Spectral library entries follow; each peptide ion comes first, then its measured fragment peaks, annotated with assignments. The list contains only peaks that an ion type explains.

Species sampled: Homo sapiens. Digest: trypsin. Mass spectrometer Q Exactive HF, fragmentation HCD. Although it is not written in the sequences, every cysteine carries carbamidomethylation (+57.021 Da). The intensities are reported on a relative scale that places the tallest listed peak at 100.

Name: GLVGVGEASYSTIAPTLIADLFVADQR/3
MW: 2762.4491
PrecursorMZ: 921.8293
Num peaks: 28
199.107 11 PT internal
294.182 18 PTL-H2O internal
300.155 8 IAD internal
303.178 89 y2
312.193 13 PTL internal
327.204 18 b4
398.278 17 a5
418.203 19 y3
426.271 19 b5
489.243 31 y4
496.312 8 PTLIA internal
588.310 41 y5
611.341 20 PTLIAD internal
735.378 69 y6
848.463 41 y7
963.491 63 y8
1034.527 100 y9
1103.528 13 b12-H2O
1147.613 66 y10
1216.622 12 b13-H2O
1234.630 12 b13
1260.698 14 y11
1287.657 17 b14-H2O
1305.671 24 b14
1361.737 9 y12
1440.786 11 y13-H2O
1458.799 65 y13
1529.842 19 y14
Confidence in the match: 0.99

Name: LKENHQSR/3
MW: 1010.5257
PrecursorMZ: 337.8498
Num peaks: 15
84.045 7 E-H2O immonium
84.081 100 K-NH3 immonium
86.097 35 L/I immonium
101.108 5 K immonium
102.055 6 E immonium
110.072 31 H immonium
112.087 5 R-NH3 immonium
175.119 15 y1
321.162 5 y5++
376.676 6 y6-H2O++
377.171 5 y6-NH3++
385.683 6 y6++
390.211 5 y3
441.219 7 y7-NH3++
449.730 16 y7++
Confidence in the match: 0.99

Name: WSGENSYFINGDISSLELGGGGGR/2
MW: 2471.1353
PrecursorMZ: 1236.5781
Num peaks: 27
175.119 8 y1
346.186 5 y4
388.147 7 SGEN internal
403.206 9 y5
460.232 33 y6
557.197 7 b5-NH3
573.311 28 y7
644.233 7 b6-NH3
702.354 24 y8
806.309 5 b7-H2O
807.297 7 b7-NH3
815.437 11 y9
824.332 5 b7
902.469 19 y10
989.503 48 y11
1067.452 5 b9-NH3
1102.587 34 y12
1217.609 13 y13
1274.636 51 y14
1370.657 5 y15-H2O
1371.649 13 y15-NH3
1388.680 100 y15
1484.740 7 y16-NH3
1501.767 58 y16
1648.833 69 y17
1811.905 23 y18
1898.939 14 y19
Confidence in the match: 0.99

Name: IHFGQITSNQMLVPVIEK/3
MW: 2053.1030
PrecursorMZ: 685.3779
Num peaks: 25
147.113 10 y1
169.134 12 VP-CO internal
197.129 24 VP internal
202.082 7 SN internal
215.139 9 IT internal
243.109 7 NQ internal
251.151 23 b2
258.145 8 y2-H2O
276.156 10 y2
310.213 13 LVP internal
389.240 18 y3
398.219 9 b3
399.220 12 b7++
439.255 11 PVIE internal
470.213 6 HFGQ internal
563.788 14 b10++
583.300 27 b5
585.362 100 y5
696.389 25 b6
779.421 11 b7-H2O
866.446 9 b8-H2O
928.556 28 y8
998.504 7 b9
1126.564 18 b10
1257.615 8 b11
Confidence in the match: 0.99

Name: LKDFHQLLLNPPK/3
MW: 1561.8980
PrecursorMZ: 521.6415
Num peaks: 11
110.072 27 H immonium
120.081 60 F immonium
129.102 100 y1-H2O
130.087 14 y1-NH3
147.113 26 y1
244.166 25 y2
341.219 78 y3
455.261 12 y4
661.368 14 y11++
681.431 17 y6
794.518 13 y7
Confidence in the match: 0.99

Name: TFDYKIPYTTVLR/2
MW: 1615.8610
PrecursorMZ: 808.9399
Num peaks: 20
120.081 25 F immonium
136.076 6 Y immonium
175.119 12 y1
201.122 3 TV internal
221.128 10 a2
249.124 8 b2
292.166 9 YK internal
364.151 28 b3
407.191 3 DYK internal
499.220 7 a4
527.215 6 b4
655.304 4 b5
750.388 6 b6-H2O
768.395 16 b6
832.454 4 y7-NH3
849.483 100 y7
962.567 37 y8
1090.670 14 y9
1253.714 5 y10
1368.742 5 y11
Confidence in the match: 0.99